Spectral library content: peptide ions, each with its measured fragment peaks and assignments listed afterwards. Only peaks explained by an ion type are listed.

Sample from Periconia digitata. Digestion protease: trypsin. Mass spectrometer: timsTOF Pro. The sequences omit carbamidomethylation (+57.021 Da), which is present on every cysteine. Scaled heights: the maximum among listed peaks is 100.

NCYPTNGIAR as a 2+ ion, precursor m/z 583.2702
275.077 [5.83](b_2) 421.119 [1.38](b_3-17) 438.140 [7.97](b_3) 446.230 [2.54](y_8(2+)) 526.254 [2.11](y_9(2+))
530.298 [2.12](y_5) 631.346 [6.25](y_6) 710.390 [1.73](y_7-18) 711.380 [3.21](y_7-17) 728.399 [100.00](y_7)
874.441 [1.50](y_8-17) 891.461 [36.91](y_8) 1165.536 [8.93](parent)
Posterior probability: 0.99

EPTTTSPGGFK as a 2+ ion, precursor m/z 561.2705
351.194 [10.13](y_3) 411.187 [7.45](b_4-18) 439.229 [6.02](y_9-18(2+)) 505.269 [19.01](y_5) 592.311 [49.41](y_6)
693.350 [100.00](y_7) 794.405 [46.44](y_8) 895.449 [51.03](y_9) 992.498 [5.43](y_10)
Posterior probability: 0.99

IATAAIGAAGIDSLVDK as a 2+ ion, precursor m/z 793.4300
286.175 [2.52](b_3) 315.164 [3.88](internal ATAA) 343.198 [2.38](y_3-18) 361.207 [2.42](y_3) 428.247 [6.18](b_5)
474.295 [2.47](y_4) 523.319 [6.95](b_6-18) 541.331 [16.46](b_6) 701.384 [5.12](y_15(2+)) 727.886 [2.62](y_16-18(2+))
740.423 [10.50](b_9) 784.428 [8.67](parent-18(2+)) 846.451 [45.78](y_8) 917.490 [12.56](y_9) 988.530 [12.27](y_10)
1045.547 [100.00](y_11) 1158.631 [16.48](y_12) 1229.678 [9.85](y_13) 1300.703 [10.31](y_14)
Posterior probability: 0.99